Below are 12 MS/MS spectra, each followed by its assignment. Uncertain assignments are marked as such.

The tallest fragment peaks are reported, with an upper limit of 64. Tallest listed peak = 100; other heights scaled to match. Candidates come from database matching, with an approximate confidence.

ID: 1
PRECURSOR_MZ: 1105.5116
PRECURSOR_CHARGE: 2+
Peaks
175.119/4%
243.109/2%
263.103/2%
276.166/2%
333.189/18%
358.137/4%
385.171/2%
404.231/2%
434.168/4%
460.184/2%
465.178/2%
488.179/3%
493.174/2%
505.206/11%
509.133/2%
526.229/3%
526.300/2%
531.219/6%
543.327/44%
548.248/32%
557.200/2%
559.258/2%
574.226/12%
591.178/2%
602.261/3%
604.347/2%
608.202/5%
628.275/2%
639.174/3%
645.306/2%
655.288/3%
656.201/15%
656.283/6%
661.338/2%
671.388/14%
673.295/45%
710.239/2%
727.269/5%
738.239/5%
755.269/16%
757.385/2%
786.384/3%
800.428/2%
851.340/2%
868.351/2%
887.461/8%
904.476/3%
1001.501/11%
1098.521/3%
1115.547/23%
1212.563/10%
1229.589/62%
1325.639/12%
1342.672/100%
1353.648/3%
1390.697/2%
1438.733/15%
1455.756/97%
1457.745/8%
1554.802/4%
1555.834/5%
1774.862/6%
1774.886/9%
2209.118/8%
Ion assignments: {"175.12": "y1+", "276.17": "y2+", "333.19": "y3+", "543.33": "y5+", "671.39": "y6+", "800.43": "y7+", "887.46": "y8+", "1001.50": "y9+", "1115.55": "y10+", "1229.59": "y11+", "1342.67": "y12+", "1455.76": "y13+", "263.10": "b2+", "434.17": "b4+", "505.21": "b5+", "656.20": "b6+", "755.27": "b7+", "868.35": "b8+", "526.30": "y5-NH3+", "1098.52": "y10-NH3+", "1212.56": "y11-NH3+", "1325.64": "y12-NH3+", "1438.73": "y13-NH3+", "488.18": "b5-NH3+", "639.17": "b6-NH3+", "738.24": "b7-NH3+", "727.27": "a7+", "243.11": "int. GNA", "358.14": "int. DGNA"}
Peptide call: FDGNAC[Trioxidation]VILNNNSEQPIGTR
Estimated confidence: 90%
Close rivals: nothing close
Molecular formula: C90H144N28O35S | Bonds covered: 16 of 19

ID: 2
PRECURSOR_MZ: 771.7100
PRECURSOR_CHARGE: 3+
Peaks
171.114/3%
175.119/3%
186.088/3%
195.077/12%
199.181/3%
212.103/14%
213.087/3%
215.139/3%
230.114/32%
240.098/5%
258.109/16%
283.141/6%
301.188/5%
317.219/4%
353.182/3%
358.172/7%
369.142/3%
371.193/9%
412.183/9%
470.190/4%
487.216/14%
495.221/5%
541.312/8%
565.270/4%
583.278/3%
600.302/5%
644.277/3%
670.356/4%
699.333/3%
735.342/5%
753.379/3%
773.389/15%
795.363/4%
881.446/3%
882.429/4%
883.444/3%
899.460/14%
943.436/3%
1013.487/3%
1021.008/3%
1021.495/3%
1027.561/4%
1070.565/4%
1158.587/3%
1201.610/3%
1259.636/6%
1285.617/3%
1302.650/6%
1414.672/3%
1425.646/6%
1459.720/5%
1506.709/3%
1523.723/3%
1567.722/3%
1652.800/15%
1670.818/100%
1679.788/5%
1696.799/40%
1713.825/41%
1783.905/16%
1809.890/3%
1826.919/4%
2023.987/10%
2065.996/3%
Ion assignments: none
Peptide call: none found

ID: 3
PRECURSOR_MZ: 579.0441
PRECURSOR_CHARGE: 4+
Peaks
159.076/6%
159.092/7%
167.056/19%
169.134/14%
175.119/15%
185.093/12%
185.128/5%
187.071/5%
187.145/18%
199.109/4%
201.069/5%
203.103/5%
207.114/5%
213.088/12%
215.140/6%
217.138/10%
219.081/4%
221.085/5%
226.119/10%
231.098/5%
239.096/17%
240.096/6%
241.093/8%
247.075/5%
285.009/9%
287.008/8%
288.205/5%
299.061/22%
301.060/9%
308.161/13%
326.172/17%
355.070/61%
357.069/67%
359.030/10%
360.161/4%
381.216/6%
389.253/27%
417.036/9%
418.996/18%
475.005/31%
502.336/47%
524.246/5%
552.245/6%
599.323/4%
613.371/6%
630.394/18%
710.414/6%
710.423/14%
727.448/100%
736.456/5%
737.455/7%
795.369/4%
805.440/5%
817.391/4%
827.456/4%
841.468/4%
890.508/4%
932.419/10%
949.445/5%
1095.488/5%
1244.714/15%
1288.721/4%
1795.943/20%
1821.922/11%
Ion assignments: {"175.12": "y1+", "288.21": "y2+", "389.25": "y3+", "502.34": "y4+", "630.39": "y5+", "727.45": "y6+", "890.51": "y7+", "231.10": "b2+", "613.37": "y5-NH3+", "710.42": "y6-NH3+", "1821.92": "y15-NH3+", "213.09": "b2-H2O+", "326.17": "b3-H2O+", "203.10": "a2+", "360.16": "int. LMD"}
Peptide call: ETLMDAVEHPEK[Carbamyl]YPQLTIR
Estimated confidence: 30%
Close rivals: something else, 70%

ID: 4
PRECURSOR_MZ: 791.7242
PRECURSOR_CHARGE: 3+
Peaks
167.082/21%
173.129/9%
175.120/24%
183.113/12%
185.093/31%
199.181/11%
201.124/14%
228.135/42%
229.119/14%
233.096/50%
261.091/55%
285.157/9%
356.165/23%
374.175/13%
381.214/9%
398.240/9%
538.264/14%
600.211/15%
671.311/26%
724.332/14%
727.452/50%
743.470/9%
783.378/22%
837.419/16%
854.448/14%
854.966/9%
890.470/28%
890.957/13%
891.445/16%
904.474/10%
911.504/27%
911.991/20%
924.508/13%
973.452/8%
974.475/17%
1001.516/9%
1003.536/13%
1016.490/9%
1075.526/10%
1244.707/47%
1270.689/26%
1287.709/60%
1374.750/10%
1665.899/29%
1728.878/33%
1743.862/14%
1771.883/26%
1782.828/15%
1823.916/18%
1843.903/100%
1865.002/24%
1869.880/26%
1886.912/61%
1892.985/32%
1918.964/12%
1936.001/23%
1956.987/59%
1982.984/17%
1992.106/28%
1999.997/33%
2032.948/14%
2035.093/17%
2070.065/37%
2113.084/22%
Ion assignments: {"175.12": "y1+", "727.45": "y6+", "1287.71": "y10+", "1771.88": "y14+", "1886.91": "y15+", "2000.00": "y16+", "2113.08": "y17+", "261.09": "b2+", "374.18": "b3+", "1270.69": "y10-NH3+", "1869.88": "y15-NH3+", "1936.00": "y16-CH4SO+", "1982.98": "y16-NH3+", "356.17": "b3-H2O+", "233.10": "a2+"}
Peptide call: EMLLDAM[Oxidation]EHPEK[Carbamyl]YPQLTIR
Estimated confidence: 35%
Close rivals: something else, 65%

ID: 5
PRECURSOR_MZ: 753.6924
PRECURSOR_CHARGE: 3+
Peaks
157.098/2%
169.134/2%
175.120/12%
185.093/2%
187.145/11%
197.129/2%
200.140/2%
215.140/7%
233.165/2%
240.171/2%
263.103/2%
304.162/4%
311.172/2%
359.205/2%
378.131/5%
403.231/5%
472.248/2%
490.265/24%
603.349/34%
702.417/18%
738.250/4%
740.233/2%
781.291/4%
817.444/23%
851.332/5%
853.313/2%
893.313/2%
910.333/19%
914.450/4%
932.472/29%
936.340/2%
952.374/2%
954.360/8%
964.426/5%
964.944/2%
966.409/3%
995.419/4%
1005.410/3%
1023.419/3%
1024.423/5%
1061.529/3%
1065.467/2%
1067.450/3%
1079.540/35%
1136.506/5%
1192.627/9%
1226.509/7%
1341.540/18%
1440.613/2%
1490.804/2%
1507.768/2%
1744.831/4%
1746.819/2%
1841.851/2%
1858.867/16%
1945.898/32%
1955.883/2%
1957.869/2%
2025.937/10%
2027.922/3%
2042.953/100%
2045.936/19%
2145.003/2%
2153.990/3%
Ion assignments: {"175.12": "y1+", "304.16": "y2+", "403.23": "y3+", "490.27": "y4+", "603.35": "y5+", "702.42": "y6+", "817.44": "y7+", "932.47": "y8+", "1079.54": "y9+", "1192.63": "y10+", "215.14": "b2+", "954.36": "b8+", "1067.45": "b9+", "1061.53": "y9-H2O+", "197.13": "b2-H2O+", "187.15": "a2+", "157.10": "int. PS-CO", "185.09": "int. PS", "263.10": "int. FD", "378.13": "int. FDD", "740.23": "int. PSNC[Carbamidomethyl]QE[Cation:Al]"}
Peptide call: LTPSNC[Carbamidomethyl]QELLFDDVLSVER and an aluminium ion in place of three protons (+23.958 Da), position not fixed by the fragments
Estimated confidence: 90%
Close rivals: nothing close

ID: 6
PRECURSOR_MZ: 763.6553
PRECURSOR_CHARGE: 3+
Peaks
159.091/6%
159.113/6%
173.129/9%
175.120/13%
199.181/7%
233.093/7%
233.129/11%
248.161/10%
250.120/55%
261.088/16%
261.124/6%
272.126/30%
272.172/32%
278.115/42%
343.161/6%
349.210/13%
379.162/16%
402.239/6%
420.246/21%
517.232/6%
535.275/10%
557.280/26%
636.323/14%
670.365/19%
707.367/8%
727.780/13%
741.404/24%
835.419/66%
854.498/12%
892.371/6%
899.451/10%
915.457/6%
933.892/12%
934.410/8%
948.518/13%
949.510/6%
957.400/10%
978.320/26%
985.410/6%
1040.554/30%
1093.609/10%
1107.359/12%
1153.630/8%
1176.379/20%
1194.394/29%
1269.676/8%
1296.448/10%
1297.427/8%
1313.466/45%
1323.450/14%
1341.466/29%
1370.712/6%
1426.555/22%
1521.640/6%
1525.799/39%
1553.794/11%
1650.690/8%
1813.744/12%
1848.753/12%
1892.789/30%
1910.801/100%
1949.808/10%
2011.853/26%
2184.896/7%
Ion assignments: {"248.16": "y2+", "349.21": "y3+", "420.25": "y4+", "535.28": "y5+", "636.32": "y6+", "707.37": "y7+", "835.42": "y9+", "1521.64": "y15+", "1650.69": "y16+", "1813.74": "y17+", "1910.80": "y18+", "2011.85": "y19+", "278.12": "b2+", "379.16": "b3+", "1107.36": "b9+", "1194.39": "b10+", "1341.47": "b11+", "402.24": "y4-H2O+", "1892.79": "y18-H2O+", "261.09": "b2-NH3+", "1176.38": "b10-H2O+", "1323.45": "b11-H2O+", "250.12": "a2+", "1313.47": "a11+", "233.13": "int. PY-CO", "261.12": "int. PY"}
Peptide call: NYTPYEGDESFLAGATDATTK plus a calcium ion in place of two protons (+37.947 Da), site not determined
Estimated confidence: 90%
Close rivals: nothing close

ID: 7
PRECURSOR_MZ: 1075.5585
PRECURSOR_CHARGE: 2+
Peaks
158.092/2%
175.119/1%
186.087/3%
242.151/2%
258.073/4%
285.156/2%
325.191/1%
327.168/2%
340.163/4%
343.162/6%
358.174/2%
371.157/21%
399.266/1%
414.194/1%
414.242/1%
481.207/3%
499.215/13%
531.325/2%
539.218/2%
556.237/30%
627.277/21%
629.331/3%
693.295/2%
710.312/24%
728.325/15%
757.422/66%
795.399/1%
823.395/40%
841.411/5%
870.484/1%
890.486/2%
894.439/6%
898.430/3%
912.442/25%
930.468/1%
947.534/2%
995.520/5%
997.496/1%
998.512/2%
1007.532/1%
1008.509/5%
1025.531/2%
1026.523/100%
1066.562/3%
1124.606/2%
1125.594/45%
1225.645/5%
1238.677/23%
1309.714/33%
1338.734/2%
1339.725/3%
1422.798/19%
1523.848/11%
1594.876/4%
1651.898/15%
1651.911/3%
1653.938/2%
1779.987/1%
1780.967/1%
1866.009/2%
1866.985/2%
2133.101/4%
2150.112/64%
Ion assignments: {"531.33": "y4+", "757.42": "y6+", "1026.52": "y9+", "1125.59": "y10+", "1238.68": "y11+", "1309.71": "y12+", "1422.80": "y13+", "1523.85": "y14+", "1594.88": "y15+", "1651.90": "y16+", "890.49": "y17++", "258.07": "b2+", "371.16": "b3+", "499.22": "b4+", "556.24": "b5+", "627.28": "b6+", "728.33": "b7+", "841.41": "b8+", "912.44": "b9+", "1025.53": "b10+", "1124.61": "b11+", "481.21": "b4-H2O+", "539.22": "b5-NH3+", "710.31": "b7-H2O+", "823.40": "b8-H2O+", "894.44": "b9-H2O+", "1008.51": "b10-NH3+", "343.16": "a3+", "1066.56": "prec-H2O++", "2150.11": "prec+", "158.09": "int. QG-CO", "186.09": "int. QG", "242.15": "int. LQ", "358.17": "int. QGAT"}
Peptide call: [Formyl]-NDLQGATLAIVPGDPERVEK
Estimated confidence: 90%
Close rivals: nothing close
Molecular formula: C92H152N26O33 | Bonds covered: 12 of 19 | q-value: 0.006

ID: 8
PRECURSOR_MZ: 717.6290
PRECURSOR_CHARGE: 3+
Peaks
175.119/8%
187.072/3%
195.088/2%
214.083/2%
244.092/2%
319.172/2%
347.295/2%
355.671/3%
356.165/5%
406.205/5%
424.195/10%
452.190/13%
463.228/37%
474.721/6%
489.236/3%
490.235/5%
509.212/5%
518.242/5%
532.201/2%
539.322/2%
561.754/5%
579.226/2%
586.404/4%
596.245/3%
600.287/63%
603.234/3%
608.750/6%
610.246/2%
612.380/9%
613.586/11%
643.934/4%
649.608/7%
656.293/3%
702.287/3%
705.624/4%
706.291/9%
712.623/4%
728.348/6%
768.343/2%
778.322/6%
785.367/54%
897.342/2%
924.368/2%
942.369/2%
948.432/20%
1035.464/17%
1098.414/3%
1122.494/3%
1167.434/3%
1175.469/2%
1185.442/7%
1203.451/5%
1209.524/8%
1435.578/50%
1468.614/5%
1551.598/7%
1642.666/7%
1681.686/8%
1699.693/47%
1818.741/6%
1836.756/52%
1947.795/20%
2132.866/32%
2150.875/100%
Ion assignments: {"175.12": "y1+", "319.17": "y3+", "406.21": "y4+", "463.23": "y5+", "600.29": "y6+", "728.35": "y7+", "785.37": "y8+", "948.43": "y9+", "474.72": "y9++", "1035.46": "y10+", "1122.49": "y11+", "561.75": "y11++", "1209.52": "y12+", "1468.61": "y15+", "778.32": "y16++", "1642.67": "y17+", "1699.69": "y18+", "1836.76": "y19+", "187.07": "b2+", "452.19": "b4+", "509.21": "b5+", "596.25": "b6+", "1203.45": "b13+", "1551.60": "b16+", "355.67": "y7-H2O++", "356.17": "y7-NH3++", "768.34": "y8-NH3+", "1681.69": "y18-H2O+", "1818.74": "y19-H2O+", "1947.80": "y20-NH3+", "1098.41": "b12-H2O+", "1185.44": "b13-H2O+", "424.20": "a4+", "2150.88": "prec+", "195.09": "int. HG"}
Peptide call: GEQHGSSSGS[Formyl]SSSYGQHGSGSR
Estimated confidence: 40%
Close rivals: GEQHGSSS[Formyl]GSSSSYGQHGSGSR, 40%; GEQHGSS[Formyl]SGSSSSYGQHGSGSR, 5%; something else, 15%

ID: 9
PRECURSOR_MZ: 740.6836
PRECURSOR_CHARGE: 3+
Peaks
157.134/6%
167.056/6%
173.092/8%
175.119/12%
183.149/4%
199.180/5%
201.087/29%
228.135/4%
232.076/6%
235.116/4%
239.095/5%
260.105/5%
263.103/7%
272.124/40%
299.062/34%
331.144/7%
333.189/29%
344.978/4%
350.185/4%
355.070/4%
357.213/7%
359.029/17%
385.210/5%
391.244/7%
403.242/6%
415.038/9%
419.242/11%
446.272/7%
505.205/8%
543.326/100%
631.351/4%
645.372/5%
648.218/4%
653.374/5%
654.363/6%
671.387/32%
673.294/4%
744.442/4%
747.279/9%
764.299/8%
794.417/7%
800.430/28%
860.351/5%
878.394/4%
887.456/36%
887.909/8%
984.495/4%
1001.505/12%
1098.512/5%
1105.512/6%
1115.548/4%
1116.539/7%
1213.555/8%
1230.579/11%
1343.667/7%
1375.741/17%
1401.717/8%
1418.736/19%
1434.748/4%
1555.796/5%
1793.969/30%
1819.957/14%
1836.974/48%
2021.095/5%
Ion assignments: {"175.12": "y1+", "333.19": "y3+", "446.27": "y4+", "543.33": "y5+", "671.39": "y6+", "800.43": "y7+", "887.46": "y8+", "1001.51": "y9+", "1115.55": "y10+", "1230.58": "y11+", "1343.67": "y12+", "1555.80": "y14+", "263.10": "b2+", "505.21": "b5+", "764.30": "b7+", "1105.51": "b10+", "653.37": "y6-H2O+", "654.36": "y6-NH3+", "1098.51": "y10-NH3+", "1213.56": "y11-NH3+", "648.22": "b6-NH3+", "747.28": "b7-NH3+", "860.35": "b8-NH3+", "232.08": "int. AC[Carbamidomethyl]", "260.11": "int. C[Carbamidomethyl]V", "331.14": "int. AC[Carbamidomethyl]V"}
Peptide call: FDGNAC[Carbamidomethyl]VILN[Deamidated]NNSEQPIGTR
Estimated confidence: 90%
Close rivals: FDGNAC[Carbamidomethyl]VILNN[Deamidated]NSEQPIGTR, 5%
Molecular formula: C92H146N28O34S | Bonds covered: 15 of 19 | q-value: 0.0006

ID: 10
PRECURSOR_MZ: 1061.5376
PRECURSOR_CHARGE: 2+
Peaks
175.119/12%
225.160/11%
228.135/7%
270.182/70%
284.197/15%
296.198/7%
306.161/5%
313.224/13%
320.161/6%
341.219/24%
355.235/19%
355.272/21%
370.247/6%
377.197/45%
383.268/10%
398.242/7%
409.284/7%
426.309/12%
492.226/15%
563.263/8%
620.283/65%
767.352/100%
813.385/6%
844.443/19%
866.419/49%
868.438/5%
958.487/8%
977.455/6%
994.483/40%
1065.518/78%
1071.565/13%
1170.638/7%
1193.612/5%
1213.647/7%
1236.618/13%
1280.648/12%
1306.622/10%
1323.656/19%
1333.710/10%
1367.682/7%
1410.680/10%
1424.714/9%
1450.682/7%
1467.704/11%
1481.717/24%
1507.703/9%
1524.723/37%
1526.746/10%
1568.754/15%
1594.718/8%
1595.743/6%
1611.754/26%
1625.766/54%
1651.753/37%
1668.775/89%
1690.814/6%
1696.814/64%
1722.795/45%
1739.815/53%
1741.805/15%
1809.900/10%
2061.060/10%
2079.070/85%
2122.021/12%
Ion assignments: {"175.12": "y1+", "306.16": "y2+", "377.20": "y3+", "492.23": "y4+", "563.26": "y5+", "620.28": "y6+", "767.35": "y7+", "866.42": "y8+", "994.48": "y9+", "1065.52": "y10+", "1236.62": "y11+", "1323.66": "y12+", "1410.68": "y13+", "1467.70": "y14+", "1524.72": "y15+", "1611.75": "y16+", "1668.78": "y17+", "1739.82": "y18+", "270.18": "b3+", "383.27": "b4+", "977.46": "y9-NH3+", "1306.62": "y12-NH3+", "1450.68": "y14-NH3+", "1507.70": "y15-NH3+", "1594.72": "y16-NH3+", "1651.75": "y17-NH3+", "1722.80": "y18-NH3+", "355.27": "a4+", "228.14": "int. QV", "284.20": "int. GLI", "355.24": "int. GLIA"}
Peptide call: VGLIAGSGGSSK[Carbamyl]AQVFGADAMR
Estimated confidence: 90%
Close rivals: nothing close
Molecular formula: C89H148N28O30S | Bonds covered: 19 of 21 | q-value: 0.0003

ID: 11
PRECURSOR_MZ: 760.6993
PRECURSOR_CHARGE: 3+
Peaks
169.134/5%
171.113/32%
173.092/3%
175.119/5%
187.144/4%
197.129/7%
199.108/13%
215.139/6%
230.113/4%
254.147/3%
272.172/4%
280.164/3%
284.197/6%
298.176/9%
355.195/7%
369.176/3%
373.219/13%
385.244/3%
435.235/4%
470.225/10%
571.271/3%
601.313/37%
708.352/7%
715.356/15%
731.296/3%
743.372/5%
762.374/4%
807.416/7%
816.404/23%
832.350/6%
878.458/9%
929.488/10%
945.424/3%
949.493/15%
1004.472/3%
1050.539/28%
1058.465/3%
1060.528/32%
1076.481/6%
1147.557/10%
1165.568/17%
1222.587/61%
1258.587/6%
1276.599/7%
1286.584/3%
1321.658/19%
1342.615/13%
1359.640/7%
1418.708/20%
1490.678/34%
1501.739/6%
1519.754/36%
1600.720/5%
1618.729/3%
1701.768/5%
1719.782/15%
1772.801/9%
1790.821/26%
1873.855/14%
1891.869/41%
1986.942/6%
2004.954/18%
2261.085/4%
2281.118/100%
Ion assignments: {"175.12": "y1+", "373.22": "y3+", "601.31": "y5+", "715.36": "y6+", "816.40": "y7+", "929.49": "y8+", "1060.53": "y9+", "1147.56": "y10+", "1276.60": "y11+", "171.11": "b2+", "284.20": "b3+", "385.24": "b4+", "1258.59": "y11-H2O+"}
Peptide call: AVITATQMM[Carbamidomethyl]ESMITNPMPTR
Estimated confidence: 40%
Close rivals: AVITATQM[Carbamidomethyl]MESMITNPMPTR, 30%; something else, 30%

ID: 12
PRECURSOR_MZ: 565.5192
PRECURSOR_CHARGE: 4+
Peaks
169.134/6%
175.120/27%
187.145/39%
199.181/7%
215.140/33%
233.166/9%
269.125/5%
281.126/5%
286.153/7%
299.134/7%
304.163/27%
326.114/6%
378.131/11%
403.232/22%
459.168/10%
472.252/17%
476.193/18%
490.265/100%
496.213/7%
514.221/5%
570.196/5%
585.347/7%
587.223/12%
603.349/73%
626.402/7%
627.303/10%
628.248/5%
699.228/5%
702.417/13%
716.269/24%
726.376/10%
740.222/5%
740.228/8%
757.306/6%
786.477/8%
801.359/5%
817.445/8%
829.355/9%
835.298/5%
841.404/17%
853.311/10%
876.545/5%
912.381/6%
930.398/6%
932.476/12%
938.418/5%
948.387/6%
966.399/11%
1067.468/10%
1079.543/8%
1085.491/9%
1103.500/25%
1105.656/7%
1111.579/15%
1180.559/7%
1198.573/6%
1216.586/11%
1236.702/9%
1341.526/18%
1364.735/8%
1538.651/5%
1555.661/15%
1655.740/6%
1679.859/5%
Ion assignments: {"175.12": "y1+", "304.16": "y2+", "403.23": "y3+", "490.27": "y4+", "603.35": "y5+", "702.42": "y6+", "841.40": "y7+", "1103.50": "y9+", "1216.59": "y10+", "215.14": "b2+", "801.36": "b7+", "930.40": "b8+", "286.15": "y2-H2O+", "472.25": "y4-H2O+", "938.42": "y8-H2O+", "1085.49": "y9-H2O+", "1198.57": "y10-H2O+", "187.15": "a2+", "281.13": "int. PSN-H2O", "299.13": "int. PSN", "459.17": "int. PSNC[Carbamidomethyl]", "587.22": "int. PSNC[Carbamidomethyl]Q", "716.27": "int. PSNC[Carbamidomethyl]QE"}
Peptide call: LTPSNC[Carbamidomethyl]QELLFDDVLSVER with an aluminium ion in place of three protons (+23.958 Da) (unlocalised)
Estimated confidence: 90%
Close rivals: nothing close

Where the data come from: This sample is of Enterobacter cloacae origin. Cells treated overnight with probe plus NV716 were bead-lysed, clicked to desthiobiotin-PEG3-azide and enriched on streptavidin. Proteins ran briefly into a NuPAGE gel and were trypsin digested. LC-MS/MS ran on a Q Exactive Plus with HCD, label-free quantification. The enzyme used for digestion was trypsin. The experiment used Q Exactive Plus as its mass spectrometer. Peaks come from MaxQuant's processed lists, in which most multiply charged fragments are given as 1+.